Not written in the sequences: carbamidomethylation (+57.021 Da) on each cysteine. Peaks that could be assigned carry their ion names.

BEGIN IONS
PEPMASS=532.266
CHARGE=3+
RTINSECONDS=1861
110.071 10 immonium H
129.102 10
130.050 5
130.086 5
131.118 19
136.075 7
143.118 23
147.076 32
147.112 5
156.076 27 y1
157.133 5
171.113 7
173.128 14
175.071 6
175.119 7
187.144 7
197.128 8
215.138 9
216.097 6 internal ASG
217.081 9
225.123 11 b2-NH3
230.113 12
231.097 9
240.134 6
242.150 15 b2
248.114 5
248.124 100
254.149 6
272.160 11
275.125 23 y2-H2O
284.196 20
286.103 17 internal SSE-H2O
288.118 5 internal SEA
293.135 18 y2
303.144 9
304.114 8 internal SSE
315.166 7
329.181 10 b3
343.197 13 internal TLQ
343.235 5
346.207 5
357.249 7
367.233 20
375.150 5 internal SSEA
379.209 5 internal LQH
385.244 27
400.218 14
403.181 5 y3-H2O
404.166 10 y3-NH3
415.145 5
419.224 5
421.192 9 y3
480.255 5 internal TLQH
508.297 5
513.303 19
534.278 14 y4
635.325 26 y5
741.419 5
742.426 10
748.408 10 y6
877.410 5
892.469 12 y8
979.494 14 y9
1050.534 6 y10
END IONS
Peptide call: IQSSEASGSLTLQHH (0.99)
Mods: none; Chemical formula: C66H107N21O25; Explained intensity: 36%; Backbone bonds with an ion: 11 of 14; Taxon: Homo sapiens

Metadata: The sample was sourced from Homo sapiens. Conditions of this sample: clinical group: histologically normal; time: adult; material: B cells; extract: basic reversed-phase peptide fractionation; method: basic reversed-phase fractionation, LTQ Orbitrap Elite; fraction: 03. Peptides were fragmented with HCD.